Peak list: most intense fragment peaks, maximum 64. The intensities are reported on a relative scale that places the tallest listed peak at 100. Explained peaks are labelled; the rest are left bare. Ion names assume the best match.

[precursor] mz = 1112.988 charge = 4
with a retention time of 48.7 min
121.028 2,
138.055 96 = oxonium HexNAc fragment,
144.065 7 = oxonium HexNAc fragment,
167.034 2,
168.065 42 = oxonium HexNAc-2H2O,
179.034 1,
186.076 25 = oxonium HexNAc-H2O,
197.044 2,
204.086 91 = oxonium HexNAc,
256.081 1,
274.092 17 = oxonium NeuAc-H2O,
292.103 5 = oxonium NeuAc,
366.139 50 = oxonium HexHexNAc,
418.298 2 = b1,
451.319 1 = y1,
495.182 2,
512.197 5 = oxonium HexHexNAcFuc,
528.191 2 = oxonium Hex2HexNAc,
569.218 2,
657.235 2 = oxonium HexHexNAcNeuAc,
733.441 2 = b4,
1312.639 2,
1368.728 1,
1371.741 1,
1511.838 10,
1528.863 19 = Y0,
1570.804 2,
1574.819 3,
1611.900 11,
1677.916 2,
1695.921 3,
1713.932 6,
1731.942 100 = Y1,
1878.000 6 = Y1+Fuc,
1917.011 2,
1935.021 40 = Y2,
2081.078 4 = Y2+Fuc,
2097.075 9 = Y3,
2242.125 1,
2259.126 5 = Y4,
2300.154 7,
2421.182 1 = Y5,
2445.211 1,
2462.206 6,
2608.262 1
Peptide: [+304.2071]-LSVEC[+57.0215]AN[+2919.0419]K[+304.2071] isolated at M+1 [90%]
PTMs: a TMTpro tag on the N-terminus, carbamidomethylation on C5, an N-glycan of composition HexNAc6Hex6Fuc1NeuAc2 on N7 and a TMTpro tag on K8
Calculated mass: 4446.8995 Da
Explained intensity: 88%
Bond coverage: 3 of 7
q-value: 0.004
Protein: Synaptophysin (Syp, P07825)
Residues: 47-54
Species: Rattus norvegicus
Precursor neutral mass: 4447.923 Da (M+1 peak)

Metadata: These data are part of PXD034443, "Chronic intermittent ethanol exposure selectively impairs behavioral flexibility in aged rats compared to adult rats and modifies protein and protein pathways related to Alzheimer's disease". Sample: Rattus norvegicus. Experimental condition: material: hippocampus; time: aged (70 weeks old at start); tmt mix: ethanol gavage and water gavage rats; fraction: 24. Protease used: trypsin. Mass spectrometer: Q Exactive HF.